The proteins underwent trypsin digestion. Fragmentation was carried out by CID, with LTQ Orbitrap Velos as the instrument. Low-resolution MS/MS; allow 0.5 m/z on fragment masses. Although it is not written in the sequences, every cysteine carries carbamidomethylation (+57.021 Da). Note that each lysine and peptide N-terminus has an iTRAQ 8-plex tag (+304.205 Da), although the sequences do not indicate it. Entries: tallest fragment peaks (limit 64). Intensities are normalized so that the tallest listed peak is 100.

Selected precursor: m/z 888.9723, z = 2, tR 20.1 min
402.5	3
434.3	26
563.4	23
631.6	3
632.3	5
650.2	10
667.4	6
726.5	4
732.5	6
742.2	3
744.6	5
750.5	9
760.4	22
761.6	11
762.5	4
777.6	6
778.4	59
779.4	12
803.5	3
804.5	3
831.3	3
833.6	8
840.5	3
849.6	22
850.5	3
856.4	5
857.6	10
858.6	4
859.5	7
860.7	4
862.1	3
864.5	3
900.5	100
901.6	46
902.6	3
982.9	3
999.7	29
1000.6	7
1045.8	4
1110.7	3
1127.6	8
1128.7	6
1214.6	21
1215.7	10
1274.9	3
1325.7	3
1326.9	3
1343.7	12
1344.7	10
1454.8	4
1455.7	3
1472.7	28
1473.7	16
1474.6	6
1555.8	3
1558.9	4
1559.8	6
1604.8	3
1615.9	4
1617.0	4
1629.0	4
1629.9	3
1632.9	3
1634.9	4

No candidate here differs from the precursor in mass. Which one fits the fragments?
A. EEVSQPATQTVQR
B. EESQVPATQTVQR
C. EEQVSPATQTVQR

B
The number of matched b and y ions is 12 for A, 16 for B and 12 for C.

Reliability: secure
Peak labels:
y6	732.5
y7	803.5
y8	900.5
y9	999.7
y10	1127.6
y11	1214.6
y12	1343.7
b1	434.3
b2	563.4
b3	650.2
b4	778.4
y10-NH3	1110.7
y12-H2O	1325.7
b3-H2O	632.3
b4-H2O	760.4
b5-H2O	859.5
a4	750.5
a5	849.6
b4-H2O isotope	761.6
b4 isotope	779.4
b5-H2O isotope	860.7
y8 isotope	901.6
y9 isotope	1000.6
y11 isotope	1215.7
y12 isotope	1344.7